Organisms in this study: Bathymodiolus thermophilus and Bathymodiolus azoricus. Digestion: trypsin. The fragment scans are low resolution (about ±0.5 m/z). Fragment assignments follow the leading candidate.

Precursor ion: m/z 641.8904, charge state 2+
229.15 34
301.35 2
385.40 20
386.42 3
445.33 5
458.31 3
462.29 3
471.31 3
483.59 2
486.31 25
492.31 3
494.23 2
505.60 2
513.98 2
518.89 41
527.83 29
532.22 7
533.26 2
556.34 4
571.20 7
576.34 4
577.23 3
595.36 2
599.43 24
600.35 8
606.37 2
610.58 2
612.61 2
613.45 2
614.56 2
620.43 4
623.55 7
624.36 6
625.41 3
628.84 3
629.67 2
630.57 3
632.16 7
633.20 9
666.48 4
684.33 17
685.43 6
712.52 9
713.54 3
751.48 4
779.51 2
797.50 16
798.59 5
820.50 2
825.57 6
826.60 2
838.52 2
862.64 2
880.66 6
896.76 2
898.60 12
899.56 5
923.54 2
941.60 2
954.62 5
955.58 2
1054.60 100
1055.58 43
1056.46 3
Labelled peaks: 229.15 y2; 385.40 y3; 486.31 y4; 599.43 y5; 712.52 y6; 825.57 y7; 954.62 y8; 606.37 y11++; 458.31 b5; 684.33 b7; 797.50 b8; 898.60 b9; 1054.60 b10; 527.83 b10++; 666.48 b7-H2O; 779.51 b8-H2O; 518.89 b10-H2O++; 633.20 prec-H2O++; 386.42 y3 isotope; 600.35 y5 isotope; 685.43 b7 isotope; 713.54 y6 isotope; 798.59 b8 isotope; 826.60 y7 isotope; 899.56 b9 isotope; 955.58 y8 isotope; 1055.58 b10 isotope
Candidates:
1. ASGIELIITRPL 99%
Modifications: none
Precursor mass error: +0.5 ppm
Bonds covered: 8 of 11
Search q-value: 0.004
Measured neutral mass: 1281.766 Da
Peptide ends: one end was not made by the enzyme
Order not shown by the fragments: S2-I4, P11-L12